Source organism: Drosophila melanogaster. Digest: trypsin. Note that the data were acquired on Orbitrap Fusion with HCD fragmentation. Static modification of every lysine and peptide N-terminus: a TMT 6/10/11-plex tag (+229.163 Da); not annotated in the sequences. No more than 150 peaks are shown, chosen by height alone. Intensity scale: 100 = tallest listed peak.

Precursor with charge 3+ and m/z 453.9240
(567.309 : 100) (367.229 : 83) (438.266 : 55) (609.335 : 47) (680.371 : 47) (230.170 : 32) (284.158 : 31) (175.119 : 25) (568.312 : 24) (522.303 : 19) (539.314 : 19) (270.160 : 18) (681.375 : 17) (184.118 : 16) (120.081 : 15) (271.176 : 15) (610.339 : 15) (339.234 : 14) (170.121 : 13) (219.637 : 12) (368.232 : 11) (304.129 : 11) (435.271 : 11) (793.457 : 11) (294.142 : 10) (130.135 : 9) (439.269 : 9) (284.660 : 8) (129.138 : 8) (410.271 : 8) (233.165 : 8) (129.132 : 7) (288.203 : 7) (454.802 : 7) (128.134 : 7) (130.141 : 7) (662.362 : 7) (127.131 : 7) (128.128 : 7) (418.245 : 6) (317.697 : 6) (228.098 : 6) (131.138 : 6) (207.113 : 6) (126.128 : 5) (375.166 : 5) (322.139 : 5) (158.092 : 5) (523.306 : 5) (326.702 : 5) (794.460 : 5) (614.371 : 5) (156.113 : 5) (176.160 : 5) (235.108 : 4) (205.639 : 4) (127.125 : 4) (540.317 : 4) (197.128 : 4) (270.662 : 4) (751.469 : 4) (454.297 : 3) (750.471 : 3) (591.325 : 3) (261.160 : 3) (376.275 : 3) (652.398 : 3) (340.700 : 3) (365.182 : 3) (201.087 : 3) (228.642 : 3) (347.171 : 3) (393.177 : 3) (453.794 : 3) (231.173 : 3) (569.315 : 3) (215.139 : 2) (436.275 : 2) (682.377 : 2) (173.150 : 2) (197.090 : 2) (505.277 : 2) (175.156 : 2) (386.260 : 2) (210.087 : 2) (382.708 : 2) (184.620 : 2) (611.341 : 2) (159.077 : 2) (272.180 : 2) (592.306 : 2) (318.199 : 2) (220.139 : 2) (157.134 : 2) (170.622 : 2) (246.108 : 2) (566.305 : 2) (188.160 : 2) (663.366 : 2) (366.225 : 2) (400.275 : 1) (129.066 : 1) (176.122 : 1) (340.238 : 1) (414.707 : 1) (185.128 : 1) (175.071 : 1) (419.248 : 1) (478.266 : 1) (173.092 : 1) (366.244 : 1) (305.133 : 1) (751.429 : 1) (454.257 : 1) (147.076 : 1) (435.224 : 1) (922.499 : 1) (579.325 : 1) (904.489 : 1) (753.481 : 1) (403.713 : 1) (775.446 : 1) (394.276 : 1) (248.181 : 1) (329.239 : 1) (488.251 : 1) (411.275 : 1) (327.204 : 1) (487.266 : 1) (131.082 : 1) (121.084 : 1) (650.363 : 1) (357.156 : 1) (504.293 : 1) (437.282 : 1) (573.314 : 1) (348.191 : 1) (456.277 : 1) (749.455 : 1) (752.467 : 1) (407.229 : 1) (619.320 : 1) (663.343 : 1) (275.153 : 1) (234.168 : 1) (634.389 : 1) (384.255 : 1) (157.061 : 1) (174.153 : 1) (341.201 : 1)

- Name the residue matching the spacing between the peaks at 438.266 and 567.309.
  The match is glutamate (E): gap 129.043, residue mass 129.043.

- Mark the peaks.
  120.08 F immonium, 121.08 F immonium 13C, 126.13 reporter ion, 127.13 reporter ion, 127.13 reporter ion, 128.13 reporter ion, 128.13 reporter ion, 129.13 reporter ion, 129.14 reporter ion, 130.14 reporter ion, 130.14 reporter ion, 131.08 int AS-CO, 131.14 reporter ion, 147.08 int SS-CO, 157.06 int SS-H2O, 157.13 int IA-CO, 158.09 y1-NH3, 159.08 int AS, 173.09 int AE-CO, 175.07 int SS, 175.12 y1, 176.12 y1 13C, 184.12 b1²⁺, 184.62 b1²⁺ 13C, 185.13 int IA, 201.09 int AE, 207.11 int SF-CO, 219.64 b2²⁺, 220.14 b2²⁺ 13C, 228.10 int ASS-H2O, 230.17 tag ion, 231.17 tag ion 13C, 233.17 int FI-CO, 234.17 int FI-CO 13C, 235.11 int SF, 246.11 int ASS, 261.16 int FI, 271.18 y2-NH3, 272.18 y2-NH3 13C, 275.15 b3-H2O²⁺, 284.16 b3²⁺, 284.66 b3²⁺ 13C, 288.20 y2, 304.13 int SSF-H2O, 305.13 int SSF-H2O 13C, 322.14 int SSF, 339.23 a1, 340.24 a1 13C, 340.70 b4²⁺, 341.20 b4²⁺ 13C, 348.19 int SFI, 367.23 b1, 368.23 b1 13C, 393.18 int ASSF, 410.27 a2, 411.28 a2 13C, 418.25 y3-NH3, 419.25 y3-NH3 13C, 435.22 int SSFI, 435.27 y3, 436.28 y3 13C, 437.28 y3 13C2, 438.27 b2, 439.27 b2 13C, 504.29 y4-H2O, 505.28 y4-NH3, 522.30 y4, 523.31 y4 13C, 539.31 a3, 540.32 a3 13C, 567.31 b3, 568.31 b3 13C, 569.32 b3 13C2, 591.33 y5-H2O, 592.31 y5-NH3, 609.34 y5, 610.34 y5 13C, 611.34 y5 13C2, 662.36 y6-H2O, 663.34 y6-NH3, 663.37 y6-H2O 13C, 680.37 y6, 681.38 y6 13C, 682.38 y6 13C2, 751.43 b5, 775.45 y7-H2O, 793.46 y7, 794.46 y7 13C, 904.49 y8-H2O, 922.50 y8

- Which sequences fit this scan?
  HAEIASSFIR
Assignment confidence: 99%

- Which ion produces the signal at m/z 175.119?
  The peak at m/z 175.119 is assigned to y1, which represents the last residue (R), charge 1+.

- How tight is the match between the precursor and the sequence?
  The theoretical value, m/z 453.9243, yields a relative error of -0.6 ppm.

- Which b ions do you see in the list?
  b1, b2, b3, b4 and b5.

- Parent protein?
  GEO11443p1 (UQCR-6.4, Q500Y7), residues 11 to 20.